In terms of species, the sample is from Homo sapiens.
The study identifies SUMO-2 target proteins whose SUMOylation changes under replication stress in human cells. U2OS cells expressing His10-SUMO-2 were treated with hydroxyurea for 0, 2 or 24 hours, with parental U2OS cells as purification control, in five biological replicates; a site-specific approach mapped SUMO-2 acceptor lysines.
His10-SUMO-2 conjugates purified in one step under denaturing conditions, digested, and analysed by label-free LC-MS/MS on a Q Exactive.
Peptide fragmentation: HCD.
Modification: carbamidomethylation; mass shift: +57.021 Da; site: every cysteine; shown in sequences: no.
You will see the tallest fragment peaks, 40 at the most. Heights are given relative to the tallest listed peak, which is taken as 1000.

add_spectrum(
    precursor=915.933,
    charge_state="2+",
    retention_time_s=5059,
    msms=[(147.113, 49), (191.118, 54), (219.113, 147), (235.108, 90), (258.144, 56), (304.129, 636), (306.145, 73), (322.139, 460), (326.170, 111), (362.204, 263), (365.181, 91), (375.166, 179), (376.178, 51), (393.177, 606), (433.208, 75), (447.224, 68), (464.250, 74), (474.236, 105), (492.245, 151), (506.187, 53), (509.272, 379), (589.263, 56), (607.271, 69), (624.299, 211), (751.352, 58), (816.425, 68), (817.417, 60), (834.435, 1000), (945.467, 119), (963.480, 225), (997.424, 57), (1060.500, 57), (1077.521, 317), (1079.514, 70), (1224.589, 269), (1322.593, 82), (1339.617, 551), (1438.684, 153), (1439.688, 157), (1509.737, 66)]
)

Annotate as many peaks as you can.
147.11 y1 +K, 362.20 y3 +SQ, 509.27 y4 +F, 624.30 y5 +D, 834.44 y7 +PL, 963.48 y8 +E, 1077.52 y9 +N, 1224.59 y10 +F, 1339.62 y11 +D, 1438.68 y12 +V, 322.14 b3 +SSF, 393.18 b4 +A, 492.25 b5 +V, 607.27 b6 +D, 997.42 b9 +FNE, 1322.59 b12 +PLD, 258.14 y2-NH3, 816.43 y7-H2O, 945.47 y8-H2O, 1060.50 y9-NH3, 304.13 b3-H2O, 375.17 b4-H2O, 474.24 b5-H2O, 589.26 b6-H2O, 365.18 a4, 464.25 a5, 191.12 int(FA-CO), 219.11 int(FA), 235.11 int(SF), 306.15 int(SFA), 326.17 int(PLD), 433.21 int(FAVD), 506.19 int(DFNE), 1439.69 y12 isotope

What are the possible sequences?
SSFAVDFNEPLDFSQK
Confidence in the match: very strong

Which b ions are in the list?
b3, b4, b5, b6, b9 and b12.

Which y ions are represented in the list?
y1, y3, y4, y5, y7, y8, y9, y10, y11 and y12.

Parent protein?
Ras-responsive element-binding protein 1 (RREB1, Q92766), residues 890 to 905.